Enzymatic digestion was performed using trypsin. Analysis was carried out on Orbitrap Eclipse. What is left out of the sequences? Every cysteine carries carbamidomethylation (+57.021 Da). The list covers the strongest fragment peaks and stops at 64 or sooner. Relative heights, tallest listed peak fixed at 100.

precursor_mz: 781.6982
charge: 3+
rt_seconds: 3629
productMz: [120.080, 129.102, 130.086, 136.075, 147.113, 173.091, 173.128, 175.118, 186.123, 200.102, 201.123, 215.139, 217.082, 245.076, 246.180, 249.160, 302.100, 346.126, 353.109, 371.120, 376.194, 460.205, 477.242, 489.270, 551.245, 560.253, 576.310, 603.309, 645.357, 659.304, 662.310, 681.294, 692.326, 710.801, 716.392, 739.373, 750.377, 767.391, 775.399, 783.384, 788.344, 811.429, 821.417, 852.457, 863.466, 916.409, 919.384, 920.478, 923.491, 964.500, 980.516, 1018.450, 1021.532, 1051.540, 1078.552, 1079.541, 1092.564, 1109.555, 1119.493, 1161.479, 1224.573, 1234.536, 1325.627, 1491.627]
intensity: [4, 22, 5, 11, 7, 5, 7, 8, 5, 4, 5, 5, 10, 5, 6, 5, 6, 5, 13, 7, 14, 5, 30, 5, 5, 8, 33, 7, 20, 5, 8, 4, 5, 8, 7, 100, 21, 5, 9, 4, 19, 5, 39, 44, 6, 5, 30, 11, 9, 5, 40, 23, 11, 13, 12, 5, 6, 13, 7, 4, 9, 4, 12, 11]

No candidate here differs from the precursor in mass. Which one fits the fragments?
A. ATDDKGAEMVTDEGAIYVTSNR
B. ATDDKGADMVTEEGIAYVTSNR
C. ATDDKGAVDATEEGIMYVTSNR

ATDDKGAEMVTDEGAIYVTSNR, option A.

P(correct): 99%
Explained peaks:
y1 +R 175.118
y3 +SN 376.194
y4 +T 477.242
y5 +V 576.310
y6 +Y 739.373
y7 +I 852.457
y8 +A 923.491
y9 +G 980.516
y10 +E 1109.555
y11 +D 1224.573
y12 +T 1325.627
b2 +AT 173.091
b7 659.304
b8 +E 788.344
b9 +M 919.384
b10 +V 1018.450
b11 +T 1119.493
b11(2+) 560.253
b12 +D 1234.536
b14(2+) +EG 710.801
b15 +A 1491.627
b11-H2O(2+) 551.245
internal VT-CO 173.128
internal KG 186.123
internal VT 201.123
internal TD 217.082
internal DE 245.076
internal DEG 302.100
internal TDE 346.126
internal TDDK 460.205
imm(Y) 136.075